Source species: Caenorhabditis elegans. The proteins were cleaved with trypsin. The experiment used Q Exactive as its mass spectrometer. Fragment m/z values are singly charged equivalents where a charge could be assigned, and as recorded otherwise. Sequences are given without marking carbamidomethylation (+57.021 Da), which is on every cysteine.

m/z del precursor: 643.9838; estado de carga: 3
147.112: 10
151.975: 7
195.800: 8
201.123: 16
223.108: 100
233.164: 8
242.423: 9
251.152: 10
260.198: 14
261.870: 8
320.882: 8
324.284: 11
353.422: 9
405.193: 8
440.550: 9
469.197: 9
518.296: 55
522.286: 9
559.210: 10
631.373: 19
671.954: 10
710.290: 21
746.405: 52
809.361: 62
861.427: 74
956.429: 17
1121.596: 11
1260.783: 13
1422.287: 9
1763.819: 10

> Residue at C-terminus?
The residue is lysine (K).

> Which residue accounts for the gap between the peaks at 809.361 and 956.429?
A residue mass of 147.068, that of phenylalanine (F), matches the observed gap of 147.068.

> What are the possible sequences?
1. LHPSDCVFLDDLGSNLK | 99%

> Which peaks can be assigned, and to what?
147.112 is y1 | 251.152 is b2 | 260.198 is y2 | 518.296 is y5 | 631.373 is y6 | 710.290 is b6 | 746.405 is y7 | 809.361 is b7 | 861.427 is y8 | 956.429 is b8 | 1121.596 is y10

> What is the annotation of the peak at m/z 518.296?
m/z 518.296 corresponds to y5, i.e. the last 5 residues (GSNLK), charge 1+.

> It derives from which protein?
Acyl-CoA dehydrogenase family member 11 (acds-10, O01590), residues 168 to 184.

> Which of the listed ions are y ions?
y1, y2, y5, y6, y7, y8 and y10.

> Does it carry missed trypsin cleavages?
Zero.